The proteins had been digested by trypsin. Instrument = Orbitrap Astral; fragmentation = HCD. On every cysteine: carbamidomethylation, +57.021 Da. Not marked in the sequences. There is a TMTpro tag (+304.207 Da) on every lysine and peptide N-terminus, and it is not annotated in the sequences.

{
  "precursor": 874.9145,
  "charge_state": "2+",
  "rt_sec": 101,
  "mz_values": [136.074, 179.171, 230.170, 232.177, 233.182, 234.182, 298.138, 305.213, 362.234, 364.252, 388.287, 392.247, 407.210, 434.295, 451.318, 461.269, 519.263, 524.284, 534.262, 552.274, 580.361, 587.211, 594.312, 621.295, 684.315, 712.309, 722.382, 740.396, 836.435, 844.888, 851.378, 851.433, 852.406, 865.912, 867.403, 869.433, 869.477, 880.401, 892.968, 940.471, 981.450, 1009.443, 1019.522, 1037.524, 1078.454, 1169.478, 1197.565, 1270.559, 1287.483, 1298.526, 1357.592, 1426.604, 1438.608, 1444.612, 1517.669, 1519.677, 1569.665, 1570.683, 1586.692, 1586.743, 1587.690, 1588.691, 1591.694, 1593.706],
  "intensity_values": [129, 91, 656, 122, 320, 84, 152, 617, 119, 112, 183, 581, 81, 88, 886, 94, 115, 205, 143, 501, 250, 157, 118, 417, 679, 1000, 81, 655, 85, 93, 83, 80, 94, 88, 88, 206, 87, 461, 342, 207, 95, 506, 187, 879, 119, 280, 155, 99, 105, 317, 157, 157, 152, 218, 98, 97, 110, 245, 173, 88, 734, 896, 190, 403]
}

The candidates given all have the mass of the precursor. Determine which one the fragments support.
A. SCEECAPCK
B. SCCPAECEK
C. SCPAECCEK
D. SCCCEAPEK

SCCPAECEK, labeled B. Compare the matched b and y ions: 6 for A, 16 for B, 10 for C and 11 for D.

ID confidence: 99%
Matched peaks:
int. PAE: 298.14
whole tag: 305.21
a1: 364.25
b1: 392.25
y1-NH3: 434.30
y1: 451.32
y6(2+): 519.26
a2: 524.28
b2-H2O: 534.26
b2: 552.27
y2: 580.36
int. PAECE: 587.21
a3: 684.32
b3: 712.31
y3-H2O: 722.38
y3: 740.40
y4-H2O: 851.43
y4-NH3: 852.41
precursor-H2O(2+): 865.91
y4: 869.43
b5: 880.40
y5: 940.47
a6: 981.45
b6: 1009.44
y6-H2O: 1019.52
y6: 1037.52
b7: 1169.48
y7: 1197.57
b8: 1298.53
y8: 1357.59